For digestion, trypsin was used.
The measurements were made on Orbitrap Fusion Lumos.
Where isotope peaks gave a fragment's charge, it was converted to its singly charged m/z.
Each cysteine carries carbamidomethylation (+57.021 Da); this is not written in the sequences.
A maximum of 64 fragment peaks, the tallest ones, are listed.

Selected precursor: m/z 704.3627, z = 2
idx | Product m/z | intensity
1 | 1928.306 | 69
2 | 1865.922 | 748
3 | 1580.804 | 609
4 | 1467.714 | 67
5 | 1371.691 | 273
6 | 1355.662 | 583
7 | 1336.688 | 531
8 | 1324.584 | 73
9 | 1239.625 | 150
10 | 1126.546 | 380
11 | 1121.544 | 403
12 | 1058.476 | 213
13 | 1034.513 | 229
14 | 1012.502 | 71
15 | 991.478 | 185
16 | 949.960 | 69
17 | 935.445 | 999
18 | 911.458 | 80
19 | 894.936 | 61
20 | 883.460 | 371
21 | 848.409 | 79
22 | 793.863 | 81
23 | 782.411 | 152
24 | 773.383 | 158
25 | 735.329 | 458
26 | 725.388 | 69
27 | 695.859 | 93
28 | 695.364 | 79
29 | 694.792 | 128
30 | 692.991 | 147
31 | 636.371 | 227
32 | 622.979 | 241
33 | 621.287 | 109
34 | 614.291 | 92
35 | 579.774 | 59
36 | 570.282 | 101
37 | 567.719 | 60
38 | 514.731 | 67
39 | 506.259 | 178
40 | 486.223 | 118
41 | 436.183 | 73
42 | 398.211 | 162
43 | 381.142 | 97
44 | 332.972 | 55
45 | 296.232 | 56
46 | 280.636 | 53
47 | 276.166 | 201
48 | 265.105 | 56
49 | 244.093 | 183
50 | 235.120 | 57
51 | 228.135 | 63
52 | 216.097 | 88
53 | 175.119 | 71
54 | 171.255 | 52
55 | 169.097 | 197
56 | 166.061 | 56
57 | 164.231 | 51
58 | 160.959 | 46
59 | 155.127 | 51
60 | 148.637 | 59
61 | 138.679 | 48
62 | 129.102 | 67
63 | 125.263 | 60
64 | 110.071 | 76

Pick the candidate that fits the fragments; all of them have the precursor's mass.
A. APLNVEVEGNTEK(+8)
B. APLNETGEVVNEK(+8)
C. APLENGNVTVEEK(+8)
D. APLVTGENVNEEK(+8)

B
The counts of b and y ions that match are 6 for A, 10 for B, 6 for C and 6 for D.

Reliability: high
Fragment ions: {"y1": 155.13, "y3": 398.21, "y6": 725.39, "y7": 782.41, "y8": 883.46, "y9": 1012.50, "y10": 1126.55, "y11": 1239.63, "y12": 1336.69, "b2": 169.10, "precursor-H2O²⁺": 695.36}